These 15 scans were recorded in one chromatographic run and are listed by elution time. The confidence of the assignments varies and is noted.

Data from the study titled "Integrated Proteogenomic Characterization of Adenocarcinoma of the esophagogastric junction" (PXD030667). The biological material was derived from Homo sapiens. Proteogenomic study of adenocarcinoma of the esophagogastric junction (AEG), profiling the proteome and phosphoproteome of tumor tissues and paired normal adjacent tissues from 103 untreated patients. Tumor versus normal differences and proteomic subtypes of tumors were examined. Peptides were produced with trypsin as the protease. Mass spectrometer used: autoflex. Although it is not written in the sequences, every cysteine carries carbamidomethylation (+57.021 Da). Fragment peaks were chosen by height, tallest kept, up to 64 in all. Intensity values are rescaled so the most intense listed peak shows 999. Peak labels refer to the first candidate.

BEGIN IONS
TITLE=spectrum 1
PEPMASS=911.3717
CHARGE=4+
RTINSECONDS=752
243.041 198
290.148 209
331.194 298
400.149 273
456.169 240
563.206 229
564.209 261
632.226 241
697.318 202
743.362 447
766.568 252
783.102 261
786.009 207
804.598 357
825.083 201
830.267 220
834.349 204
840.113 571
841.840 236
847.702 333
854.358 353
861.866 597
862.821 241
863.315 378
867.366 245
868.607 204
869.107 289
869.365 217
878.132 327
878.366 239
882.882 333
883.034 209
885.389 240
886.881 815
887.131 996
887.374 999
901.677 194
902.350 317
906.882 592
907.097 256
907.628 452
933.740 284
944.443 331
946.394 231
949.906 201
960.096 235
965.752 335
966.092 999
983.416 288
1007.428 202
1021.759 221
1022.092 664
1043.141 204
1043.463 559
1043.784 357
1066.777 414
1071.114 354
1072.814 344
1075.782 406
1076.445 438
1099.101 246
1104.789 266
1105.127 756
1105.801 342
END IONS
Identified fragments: y3 +PSK = 331.194, y7 = 743.362, y9 +SN = 944.443, y24 3+ = 847.702, y27 3+ +PQE = 965.752, y29 3+ +YS[+79.9663] = 1075.782, b30 3+ = 1066.777, b31 3+ +N = 1104.789, b5-H2O = 400.149, b6-H2O = 563.206, precursor-H3PO4 4+ = 886.881, precursor-H2O 4+ = 906.882, precursor-H3PO4 4+ isotope = 887.131, y27 3+ isotope = 966.092, b31 3+ isotope = 1105.127
Hits:
#1 DGGTSYS[+79.9663]PQENSHNHSALHSSNSHSSNPSNNPSK, probability 15%
#2 DGGTS[+79.9663]YSPQENSHNHSALHSSNSHSSNPSNNPSK, probability 10%
#3 DGGTSYSPQENS[+79.9663]HNHSALHSSNSHSSNPSNNPSK, probability 5%
#4 DGGTSYSPQENSHNHS[+79.9663]ALHSSNSHSSNPSNNPSK, probability 5%
The site of the modification is ambiguous.

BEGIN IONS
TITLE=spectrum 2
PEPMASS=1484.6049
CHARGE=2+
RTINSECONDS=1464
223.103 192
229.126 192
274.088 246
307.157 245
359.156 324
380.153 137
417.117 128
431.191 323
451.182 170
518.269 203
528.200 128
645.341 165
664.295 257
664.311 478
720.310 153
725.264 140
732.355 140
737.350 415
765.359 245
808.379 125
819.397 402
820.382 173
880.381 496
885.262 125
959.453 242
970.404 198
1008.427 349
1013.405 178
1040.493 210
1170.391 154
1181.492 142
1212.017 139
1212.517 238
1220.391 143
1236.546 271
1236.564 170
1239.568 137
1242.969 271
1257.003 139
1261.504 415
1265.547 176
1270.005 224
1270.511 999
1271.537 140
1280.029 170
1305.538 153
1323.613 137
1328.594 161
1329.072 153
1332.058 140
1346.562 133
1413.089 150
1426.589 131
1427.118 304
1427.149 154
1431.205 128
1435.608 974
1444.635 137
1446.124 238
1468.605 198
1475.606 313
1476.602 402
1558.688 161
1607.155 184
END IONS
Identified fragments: y6 = 645.341, y7 +S = 732.355, y8 +S = 819.397, y25 2+ = 1270.005, y26 2+ +A = 1305.538, b4 = 359.156, b7 +APH = 664.311, b8 +T = 765.359, b9 +D = 880.381, b11 +AG = 1008.427, y2-NH3 = 229.126, y10-H3PO4 = 959.453, y13-H3PO4 = 1346.562, y25-NH3 2+ = 1261.504, y27-H2O 2+ = 1332.058, precursor-H3PO4 2+ = 1435.608, precursor-H2O 2+ = 1475.606
Hits:
#1 SEAAAPHTDAGGGLSSDEEEGT[+79.9663]SSQAEAAR, probability 60%
#2 SEAAAPHTDAGGGLSS[+79.9663]DEEEGTSSQAEAAR, probability 10%
#3 SEAAAPHTDAGGGLS[+79.9663]SDEEEGTSSQAEAAR, probability 10%
#4 SEAAAPHTDAGGGLSSDEEEGTS[+79.9663]SQAEAAR, probability 5%
The site of the modification is ambiguous.

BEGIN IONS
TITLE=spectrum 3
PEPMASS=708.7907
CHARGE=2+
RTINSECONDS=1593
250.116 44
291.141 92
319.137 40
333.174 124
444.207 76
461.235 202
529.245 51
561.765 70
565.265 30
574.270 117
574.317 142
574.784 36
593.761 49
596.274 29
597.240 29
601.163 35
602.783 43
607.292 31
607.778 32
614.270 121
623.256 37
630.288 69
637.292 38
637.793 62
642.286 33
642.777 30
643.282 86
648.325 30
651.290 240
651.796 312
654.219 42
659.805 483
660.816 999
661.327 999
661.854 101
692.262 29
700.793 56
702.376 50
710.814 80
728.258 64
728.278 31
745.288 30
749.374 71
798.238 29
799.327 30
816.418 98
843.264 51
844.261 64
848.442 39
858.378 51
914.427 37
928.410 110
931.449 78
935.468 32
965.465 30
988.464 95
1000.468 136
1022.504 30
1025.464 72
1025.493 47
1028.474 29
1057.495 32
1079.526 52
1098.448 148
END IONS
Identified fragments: y5 = 461.235, b6 = 728.258, b10 = 1098.448, y5-NH3 = 444.207, y11-NH3 2+ = 574.270, b6-H3PO4 = 630.288, b10-H3PO4 = 1000.468, b11-H3PO4 = 1057.495, precursor-H3PO4 2+ = 659.805
Hits:
#1 T[+79.9663]AFQEALDAAGDK, probability 90%
Modified residues: phosphorylation on T1
Monoisotopic mass: 1415.5970 Da
Backbone bonds with an ion: 3 of 12
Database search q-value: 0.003

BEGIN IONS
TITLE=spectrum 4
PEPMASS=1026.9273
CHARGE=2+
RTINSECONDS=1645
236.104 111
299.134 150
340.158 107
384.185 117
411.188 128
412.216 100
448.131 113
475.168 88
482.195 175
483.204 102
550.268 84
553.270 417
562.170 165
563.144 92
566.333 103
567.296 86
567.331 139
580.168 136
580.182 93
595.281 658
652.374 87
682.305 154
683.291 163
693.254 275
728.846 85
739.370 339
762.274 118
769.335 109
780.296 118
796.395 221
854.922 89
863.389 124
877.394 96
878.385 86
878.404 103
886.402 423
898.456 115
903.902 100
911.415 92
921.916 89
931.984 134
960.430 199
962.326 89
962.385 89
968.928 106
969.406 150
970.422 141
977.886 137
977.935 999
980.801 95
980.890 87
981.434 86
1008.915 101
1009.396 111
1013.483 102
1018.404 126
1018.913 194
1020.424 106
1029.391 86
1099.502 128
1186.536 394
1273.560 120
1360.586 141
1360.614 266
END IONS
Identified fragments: y5 = 553.270, y7 +SV = 739.370, y8 +G = 796.395, y11 +SDT = 1099.502, y12 +S = 1186.536, y13 +S = 1273.560, y14 +S = 1360.586, y18 2+ = 886.402, b5 = 580.182, b6 +L = 693.254, b7 +S = 780.296, y15-NH3 2+ = 728.846, y18-H2O 2+ = 877.394, b4-H2O = 448.131, b5-H3PO4 = 482.195, b5-H2O = 562.170, b5-NH3 = 563.144, b6-H3PO4 = 595.281, b7-H3PO4 = 682.305, b7-H2O = 762.274, b8-H3PO4 = 769.335, precursor-H3PO4 2+ = 977.935, precursor-NH3 2+ = 1018.404, internal PSN = 299.134, internal PSNL = 412.216, precursor-NH3 2+ isotope = 1018.913
Hits:
#1 NS[+79.9663]PSNLSSSSDTGSVGGTYR, probability 80%
#2 NSPS[+79.9663]NLSSSSDTGSVGGTYR, probability 10%
The site of the modification is ambiguous.

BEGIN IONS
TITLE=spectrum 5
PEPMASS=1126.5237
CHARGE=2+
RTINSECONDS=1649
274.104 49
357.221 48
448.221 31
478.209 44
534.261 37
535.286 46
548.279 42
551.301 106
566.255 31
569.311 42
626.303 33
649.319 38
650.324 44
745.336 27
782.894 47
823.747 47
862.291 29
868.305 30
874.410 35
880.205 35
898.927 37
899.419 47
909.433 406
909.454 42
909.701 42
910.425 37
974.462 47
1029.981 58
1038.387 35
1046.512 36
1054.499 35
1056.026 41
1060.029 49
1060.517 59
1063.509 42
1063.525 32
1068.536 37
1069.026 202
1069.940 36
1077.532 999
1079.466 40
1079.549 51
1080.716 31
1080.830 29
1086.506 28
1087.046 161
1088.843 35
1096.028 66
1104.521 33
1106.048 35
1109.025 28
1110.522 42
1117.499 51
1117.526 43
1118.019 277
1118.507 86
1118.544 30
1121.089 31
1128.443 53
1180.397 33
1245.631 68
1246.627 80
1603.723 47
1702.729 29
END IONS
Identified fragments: y5 = 548.279, y6 +T = 649.319, y8 +PY = 909.433, b5 = 551.301, b10 = 1063.525, b14 = 1603.723, b10-NH3 = 1046.512, b12-H3PO4 = 1245.631, precursor-H3PO4 2+ = 1077.532, precursor-H2O 2+ = 1117.526, precursor-NH3 2+ = 1118.019, internal LSR = 357.221, b12-H3PO4 isotope = 1246.627
Hits:
#1 GHLSRPEAQSLS[+79.9663]PYTTSANR, probability 90%
Modified residues: phosphorylation on S12
Monoisotopic mass: 2251.0383 Da
Backbone bonds with an ion: 5 of 19
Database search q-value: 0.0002

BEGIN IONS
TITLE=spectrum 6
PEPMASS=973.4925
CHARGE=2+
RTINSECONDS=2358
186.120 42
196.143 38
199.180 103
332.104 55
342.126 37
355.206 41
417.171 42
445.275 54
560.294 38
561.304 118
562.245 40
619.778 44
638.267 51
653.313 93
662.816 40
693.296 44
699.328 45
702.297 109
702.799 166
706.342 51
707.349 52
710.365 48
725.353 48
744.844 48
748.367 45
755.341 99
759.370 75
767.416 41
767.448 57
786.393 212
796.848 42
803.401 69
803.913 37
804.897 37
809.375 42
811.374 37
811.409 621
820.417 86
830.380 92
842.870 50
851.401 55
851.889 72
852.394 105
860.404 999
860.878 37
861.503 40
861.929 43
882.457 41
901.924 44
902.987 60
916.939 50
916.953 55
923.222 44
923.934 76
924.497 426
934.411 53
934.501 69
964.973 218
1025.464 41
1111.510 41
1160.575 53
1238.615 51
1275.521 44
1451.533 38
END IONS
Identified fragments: y4 = 445.275, y5 +D = 560.294, y7 +PE = 786.393, y14 2+ = 755.341, y16 2+ +PI = 860.404, y17 2+ +I = 916.953, b11 = 1160.575, y14-H3PO4 2+ = 706.342, y16-H3PO4 2+ = 811.409, y16-H2O 2+ = 851.401, y16-NH3 2+ = 851.889, a2 = 199.180, precursor-H3PO4 2+ = 924.497, precursor-NH3 2+ = 964.973, internal PED = 342.126, y16-NH3 2+ isotope = 852.394
Hits:
#1 LIPITGGNARS[+79.9663]PEDQLGK, probability 80%
#2 LIPIT[+79.9663]GGNARSPEDQLGK, probability 10%
The site of the modification is ambiguous.

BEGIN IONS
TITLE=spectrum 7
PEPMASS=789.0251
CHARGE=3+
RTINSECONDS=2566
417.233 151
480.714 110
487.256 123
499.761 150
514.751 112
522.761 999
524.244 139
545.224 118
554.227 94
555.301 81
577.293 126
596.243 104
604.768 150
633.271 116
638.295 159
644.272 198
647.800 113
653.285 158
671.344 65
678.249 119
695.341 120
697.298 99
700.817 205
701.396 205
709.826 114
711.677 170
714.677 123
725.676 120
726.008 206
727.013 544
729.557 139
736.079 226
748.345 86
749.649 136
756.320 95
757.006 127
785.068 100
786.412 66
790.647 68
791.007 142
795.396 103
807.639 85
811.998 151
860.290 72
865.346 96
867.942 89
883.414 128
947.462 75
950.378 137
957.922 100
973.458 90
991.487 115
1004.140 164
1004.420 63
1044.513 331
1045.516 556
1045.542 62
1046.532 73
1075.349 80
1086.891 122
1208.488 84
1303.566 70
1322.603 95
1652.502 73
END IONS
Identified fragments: y9 = 947.462, y10 +P = 1044.513, y10 2+ = 522.761, b10 2+ = 554.227, b11 +T = 1208.488, b13 2+ +LP = 709.826, b10-H2O 2+ = 545.224, b12-H2O = 1303.566, b13-H2O 2+ = 700.817, b18-H2O 2+ = 957.922
Hits:
#1 VSMVHGSS[+79.9663]LETLPSCPAVTGQK, probability 25%
#2 VSMVHGS[+79.9663]SLETLPSCPAVTGQK, probability 20%
#3 VS[+79.9663]MVHGSSLETLPSCPAVTGQK, probability 15%
The site of the modification is ambiguous.

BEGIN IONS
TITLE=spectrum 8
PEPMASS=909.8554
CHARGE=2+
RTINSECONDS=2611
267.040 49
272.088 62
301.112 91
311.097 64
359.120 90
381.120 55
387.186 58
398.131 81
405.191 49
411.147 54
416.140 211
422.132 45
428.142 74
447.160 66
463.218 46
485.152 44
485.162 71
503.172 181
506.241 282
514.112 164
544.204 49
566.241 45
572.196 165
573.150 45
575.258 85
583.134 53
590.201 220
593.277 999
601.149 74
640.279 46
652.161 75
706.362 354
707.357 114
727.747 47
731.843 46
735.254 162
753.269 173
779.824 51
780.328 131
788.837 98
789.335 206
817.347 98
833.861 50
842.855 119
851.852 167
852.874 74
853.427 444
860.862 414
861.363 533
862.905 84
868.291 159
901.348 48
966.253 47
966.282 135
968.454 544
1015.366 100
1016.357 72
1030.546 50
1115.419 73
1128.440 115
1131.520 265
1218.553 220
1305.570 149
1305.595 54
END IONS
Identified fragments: y3 +EEK = 405.191, y4 +T = 506.241, y5 +S = 593.277, y6 +L = 706.362, y7 +F = 853.427, y8 +D = 968.454, y9 +Y = 1131.520, y10 +S = 1218.553, y11 +S = 1305.595, b5 = 514.112, b6 +S = 601.149, b9 +SYD = 966.282, y3-H2O = 387.186, y5-H2O = 575.258, y14-H3PO4 2+ = 788.837, y15-H3PO4 2+ = 817.347, b4-H3PO4 = 301.112, b5-H3PO4 = 416.140, b6-H3PO4 = 503.172, b6-H2O = 583.134, b7-H3PO4 = 590.201, b8-H3PO4 = 753.269, b9-H3PO4 = 868.291, b10-H3PO4 = 1015.366, b11-H3PO4 = 1128.440, precursor-H3PO4 2+ = 860.862, precursor-NH3 2+ = 901.348, internal DFLS = 463.218, precursor-H3PO4 2+ isotope = 861.363
Hits:
#1 SGSS[+79.9663]DSSYDFLSTEEK, probability 55%
#2 SGS[+79.9663]SDSSYDFLSTEEK, probability 40%
The site of the modification is ambiguous.

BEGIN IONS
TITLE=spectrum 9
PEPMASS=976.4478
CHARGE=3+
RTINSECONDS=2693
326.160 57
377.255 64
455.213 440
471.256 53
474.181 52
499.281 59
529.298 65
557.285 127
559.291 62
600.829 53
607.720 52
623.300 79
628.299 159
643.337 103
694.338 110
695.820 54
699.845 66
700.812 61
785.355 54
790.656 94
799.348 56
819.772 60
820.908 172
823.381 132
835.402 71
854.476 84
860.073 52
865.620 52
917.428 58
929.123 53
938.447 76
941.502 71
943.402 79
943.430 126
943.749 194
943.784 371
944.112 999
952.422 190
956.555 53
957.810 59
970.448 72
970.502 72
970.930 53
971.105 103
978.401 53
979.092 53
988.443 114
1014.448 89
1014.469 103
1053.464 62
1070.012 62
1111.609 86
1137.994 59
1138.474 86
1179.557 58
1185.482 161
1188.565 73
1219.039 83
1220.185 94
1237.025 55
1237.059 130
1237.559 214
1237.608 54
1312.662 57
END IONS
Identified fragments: y5 = 628.299, y7 +LL = 854.476, y8 +S = 941.502, y8 2+ = 471.256, y10 +GL = 1111.609, y12 2+ +SS = 643.337, y15 2+ +PEE = 820.908, y18 2+ +PAS[+79.9663] = 988.443, y23 2+ = 1237.059, b4 = 455.213, b6 +PA = 623.300, b7 +A = 694.338, b8 +E = 823.381, b9 +E = 952.422, b23 2+ = 1219.039, precursor-H3PO4 3+ = 943.784, precursor-H2O 3+ = 970.448, precursor-H3PO4 3+ isotope = 944.112, y23 2+ isotope = 1237.559
Hits:
#1 VPEEPAAEEPAS[+79.9663]PEESSGLSLLHQESK, probability 90%
Modified residues: phosphorylation on S12
Monoisotopic mass: 2926.3121 Da
Backbone bonds with an ion: 12 of 26
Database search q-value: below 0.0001

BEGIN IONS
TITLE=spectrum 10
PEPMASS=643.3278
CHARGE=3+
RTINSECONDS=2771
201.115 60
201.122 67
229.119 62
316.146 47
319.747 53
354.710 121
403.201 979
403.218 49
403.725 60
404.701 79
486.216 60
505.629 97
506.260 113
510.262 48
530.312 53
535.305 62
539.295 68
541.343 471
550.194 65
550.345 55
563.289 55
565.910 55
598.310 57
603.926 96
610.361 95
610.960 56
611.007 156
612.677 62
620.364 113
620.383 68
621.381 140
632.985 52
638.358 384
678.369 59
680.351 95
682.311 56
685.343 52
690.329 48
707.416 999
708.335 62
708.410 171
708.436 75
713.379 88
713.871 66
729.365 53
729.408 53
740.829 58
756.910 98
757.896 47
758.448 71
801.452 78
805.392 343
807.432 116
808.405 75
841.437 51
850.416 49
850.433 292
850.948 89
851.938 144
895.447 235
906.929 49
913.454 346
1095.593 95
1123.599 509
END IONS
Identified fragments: y5 = 541.343, y6 +S[+79.9663] = 708.335, y7 +P = 805.392, y7 2+ = 403.201, y16 2+ = 850.433, b2 +DL = 229.119, b3 +S = 316.146, b7 = 729.365, b9 +PS = 913.454, b11 +PI = 1123.599, y6-H3PO4 = 610.361, y6-H2O = 690.329, y7-H3PO4 = 707.416, y16-H3PO4 2+ = 801.452, y16-H2O 2+ = 841.437, b5-H2O = 486.216, b8-H2O = 808.405, b9-H2O = 895.447, a2 = 201.122, a11 = 1095.593
Hits:
#1 DLSTSPKPSPIPS[+79.9663]PVLGR, probability 90%
Modified residues: phosphorylation on S13
Monoisotopic mass: 1926.9816 Da
Backbone bonds with an ion: 7 of 17
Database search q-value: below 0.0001

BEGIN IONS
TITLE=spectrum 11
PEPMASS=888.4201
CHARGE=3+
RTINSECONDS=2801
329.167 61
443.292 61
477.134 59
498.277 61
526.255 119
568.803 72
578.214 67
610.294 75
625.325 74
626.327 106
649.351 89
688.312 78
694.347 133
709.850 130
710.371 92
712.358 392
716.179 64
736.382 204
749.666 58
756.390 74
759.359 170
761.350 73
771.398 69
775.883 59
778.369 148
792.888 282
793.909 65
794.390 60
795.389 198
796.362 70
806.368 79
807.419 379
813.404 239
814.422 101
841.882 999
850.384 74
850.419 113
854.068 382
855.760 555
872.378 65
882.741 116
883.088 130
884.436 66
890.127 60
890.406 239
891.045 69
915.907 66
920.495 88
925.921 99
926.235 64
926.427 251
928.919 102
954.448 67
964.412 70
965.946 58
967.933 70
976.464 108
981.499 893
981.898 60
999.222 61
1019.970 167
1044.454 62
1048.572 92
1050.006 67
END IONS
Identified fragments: y6 = 649.351, y7 +S = 736.382, y8 +A = 807.419, y9 +L = 920.495, y10 +Q = 1048.572, y14 2+ = 709.850, y16 2+ +PS[+79.9663] = 841.882, y18 2+ +PA = 925.921, y19 2+ +T = 976.464, y20 2+ +S = 1019.970, b5 = 526.255, b6 +V = 625.325, b7 +S = 712.358, b8 +T = 813.404, b10 +PA = 981.499, y16-H3PO4 2+ = 792.888, y19-NH3 2+ = 967.933, b7-H2O = 694.347, b8-H2O = 795.389, precursor-H3PO4 3+ = 855.760, precursor-NH3 3+ = 882.741, internal PS[+79.9663]PD = 477.134
Hits:
#1 TPNNVVSTPAPS[+79.9663]PDASQLASSLSSQK, probability 55%
#2 TPNNVVSTPAPSPDAS[+79.9663]QLASSLSSQK, probability 30%
The site of the modification is ambiguous.

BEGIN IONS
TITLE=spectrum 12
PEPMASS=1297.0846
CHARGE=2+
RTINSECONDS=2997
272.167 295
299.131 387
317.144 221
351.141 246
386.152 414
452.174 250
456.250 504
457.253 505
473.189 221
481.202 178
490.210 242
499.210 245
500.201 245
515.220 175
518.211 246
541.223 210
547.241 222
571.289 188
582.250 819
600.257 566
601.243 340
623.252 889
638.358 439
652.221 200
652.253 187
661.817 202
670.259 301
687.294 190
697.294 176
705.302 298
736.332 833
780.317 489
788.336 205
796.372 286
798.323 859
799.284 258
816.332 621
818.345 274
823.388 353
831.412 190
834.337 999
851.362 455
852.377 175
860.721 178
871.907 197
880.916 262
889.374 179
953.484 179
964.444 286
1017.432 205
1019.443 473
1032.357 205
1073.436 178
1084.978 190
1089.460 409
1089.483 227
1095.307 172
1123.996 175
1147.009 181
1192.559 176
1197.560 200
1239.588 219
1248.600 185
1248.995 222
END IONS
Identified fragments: y2 +PR = 272.167, y4 +PS = 456.250, y5 +S[+79.9663] = 623.252, y6 +L = 736.332, y7 +D = 851.362, y8 +L = 964.444, y10 +DL = 1192.559, y20 2+ = 1089.483, b7 = 705.302, b8 +E = 834.337, b11 +PSA = 1089.460, y6-H3PO4 = 638.358, y15-NH3 2+ = 823.388, y16-H3PO4 2+ = 831.412, y16-NH3 2+ = 871.907, b5-H2O = 499.210, b5-NH3 = 500.201, b6-H2O = 600.257, b6-NH3 = 601.243, b7-H2O = 687.294, b8-H2O = 816.332, internal TNT-H2O = 299.131, internal TNT = 317.144
Hits:
#1 EATNTTSEPSAPSQDLLDLS[+79.9663]PSPR, probability 75%
#2 EATNTTSEPSAPSQDLLDLSPS[+79.9663]PR, probability 15%
The site of the modification is ambiguous.

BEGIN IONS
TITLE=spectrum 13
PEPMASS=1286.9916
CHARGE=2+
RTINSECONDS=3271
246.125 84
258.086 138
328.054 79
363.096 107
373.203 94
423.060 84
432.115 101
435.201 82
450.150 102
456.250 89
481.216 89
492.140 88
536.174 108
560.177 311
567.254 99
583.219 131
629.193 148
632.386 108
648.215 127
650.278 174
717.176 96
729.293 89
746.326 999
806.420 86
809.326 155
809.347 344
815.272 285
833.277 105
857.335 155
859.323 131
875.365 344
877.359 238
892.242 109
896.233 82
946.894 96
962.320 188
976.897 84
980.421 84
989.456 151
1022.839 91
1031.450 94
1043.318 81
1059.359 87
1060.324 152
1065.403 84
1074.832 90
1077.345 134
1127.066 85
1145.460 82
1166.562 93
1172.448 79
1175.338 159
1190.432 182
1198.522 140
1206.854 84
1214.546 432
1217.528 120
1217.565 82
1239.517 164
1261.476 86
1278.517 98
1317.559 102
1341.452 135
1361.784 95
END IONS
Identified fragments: y6 = 746.326, y7 +E = 875.365, y10 +PEI = 1214.546, b3 +CSD = 363.096, b8 = 1060.324, b9 +D = 1175.338, y6-NH3 = 729.293, b4-H3PO4 = 432.115, b5-H3PO4 = 560.177, b7-H3PO4 = 833.277, b8-H3PO4 = 962.320, b9-H3PO4 = 1077.345, b10-H3PO4 = 1190.432, b11-H3PO4 = 1261.476, b11-H2O = 1341.452
Hits:
#1 CSDS[+79.9663]QSWEDIAPEIEPCAENR, probability 70%
#2 CSDSQS[+79.9663]WEDIAPEIEPCAENR, probability 25%
The site of the modification is ambiguous.

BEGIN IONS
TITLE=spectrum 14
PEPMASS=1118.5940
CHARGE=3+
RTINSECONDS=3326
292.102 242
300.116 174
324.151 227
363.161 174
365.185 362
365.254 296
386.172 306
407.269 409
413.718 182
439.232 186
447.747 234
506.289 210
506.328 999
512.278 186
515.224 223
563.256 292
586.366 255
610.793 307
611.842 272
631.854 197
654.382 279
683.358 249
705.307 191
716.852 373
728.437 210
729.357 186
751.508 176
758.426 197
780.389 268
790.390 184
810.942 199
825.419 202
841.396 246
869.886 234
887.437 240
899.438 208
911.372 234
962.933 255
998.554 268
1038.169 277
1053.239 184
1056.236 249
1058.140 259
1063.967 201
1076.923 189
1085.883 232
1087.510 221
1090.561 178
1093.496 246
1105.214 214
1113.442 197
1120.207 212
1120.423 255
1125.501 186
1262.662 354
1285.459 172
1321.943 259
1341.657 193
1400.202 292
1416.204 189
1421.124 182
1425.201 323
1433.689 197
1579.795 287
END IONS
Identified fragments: y5 = 586.366, y12 = 1341.657, b5 = 506.328, y28-NH3 2+ = 1416.204
Hits:
#1 VPPVLPAPLTPHGTSPVGPPTPPPAPT[+79.9663]DPQLTK, probability 35%
#2 VPPVLPAPLTPHGTSPVGPPT[+79.9663]PPPAPTDPQLTK, probability 10%
#3 VPPVLPAPLTPHGTS[+79.9663]PVGPPTPPPAPTDPQLTK, probability 5%
The site of the modification is ambiguous.

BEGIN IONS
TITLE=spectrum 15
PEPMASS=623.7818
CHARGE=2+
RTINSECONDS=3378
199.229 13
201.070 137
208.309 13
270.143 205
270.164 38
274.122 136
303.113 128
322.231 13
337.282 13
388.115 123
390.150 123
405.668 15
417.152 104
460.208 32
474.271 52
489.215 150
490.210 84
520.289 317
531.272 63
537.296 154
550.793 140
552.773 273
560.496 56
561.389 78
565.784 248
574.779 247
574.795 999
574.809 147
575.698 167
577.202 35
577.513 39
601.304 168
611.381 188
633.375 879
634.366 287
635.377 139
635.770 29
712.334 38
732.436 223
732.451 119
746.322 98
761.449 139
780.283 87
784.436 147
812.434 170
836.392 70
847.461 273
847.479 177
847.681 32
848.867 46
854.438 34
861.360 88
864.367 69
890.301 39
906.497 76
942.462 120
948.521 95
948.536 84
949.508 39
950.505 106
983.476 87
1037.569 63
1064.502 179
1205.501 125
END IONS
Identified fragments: y4 = 520.289, y5 +L = 633.375, y6 +V = 732.436, y7 +D = 847.479, y8 +T = 948.521, y9-H2O 2+ = 531.272, b2-H3PO4 = 201.070, b4-H3PO4 = 417.152, precursor-H3PO4 2+ = 574.795
Hits:
#1 S[+79.9663]MTDVLTMLR, probability 98%
Modified residues: phosphorylation on S1
Monoisotopic mass: 1245.5498 Da
Backbone bonds with an ion: 5 of 9
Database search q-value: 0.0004